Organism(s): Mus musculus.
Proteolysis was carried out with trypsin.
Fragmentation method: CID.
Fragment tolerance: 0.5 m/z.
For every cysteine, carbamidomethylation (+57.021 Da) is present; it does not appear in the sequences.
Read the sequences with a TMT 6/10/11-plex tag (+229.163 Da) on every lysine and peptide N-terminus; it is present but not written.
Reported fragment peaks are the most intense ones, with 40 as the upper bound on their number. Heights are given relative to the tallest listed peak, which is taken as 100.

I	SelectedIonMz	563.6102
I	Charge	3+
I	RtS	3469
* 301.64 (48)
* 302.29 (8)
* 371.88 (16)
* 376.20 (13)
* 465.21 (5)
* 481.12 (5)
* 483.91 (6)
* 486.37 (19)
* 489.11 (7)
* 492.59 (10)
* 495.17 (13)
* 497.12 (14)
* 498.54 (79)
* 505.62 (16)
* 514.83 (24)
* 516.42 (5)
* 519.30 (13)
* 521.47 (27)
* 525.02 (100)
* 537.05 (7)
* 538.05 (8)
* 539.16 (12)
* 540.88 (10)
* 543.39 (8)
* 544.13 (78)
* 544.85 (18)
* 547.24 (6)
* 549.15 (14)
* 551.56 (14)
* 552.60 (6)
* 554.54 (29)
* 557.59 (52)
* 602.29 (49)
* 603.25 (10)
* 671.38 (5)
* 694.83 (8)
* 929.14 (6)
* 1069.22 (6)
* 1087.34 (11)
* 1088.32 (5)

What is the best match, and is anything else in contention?
- QMS(ph)LCGTPEK: 95%

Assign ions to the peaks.
ion	m/z
y3^2	301.64
y5-H2O^2	371.88
y1	376.20
b5^2	465.21
b2	489.11
b7-H3PO4^2	495.17
b7^2	544.13
precursor-H2O^3	557.59
y3	602.29
y3 13C	603.25
b4-H3PO4	671.38
b5	929.14
b7	1087.34
b7 13C	1088.32

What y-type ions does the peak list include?
y1 and y3.

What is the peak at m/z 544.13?
It is b7^2 at m/z 544.13: the first 7 residues (QMSLCGT), charge 2+.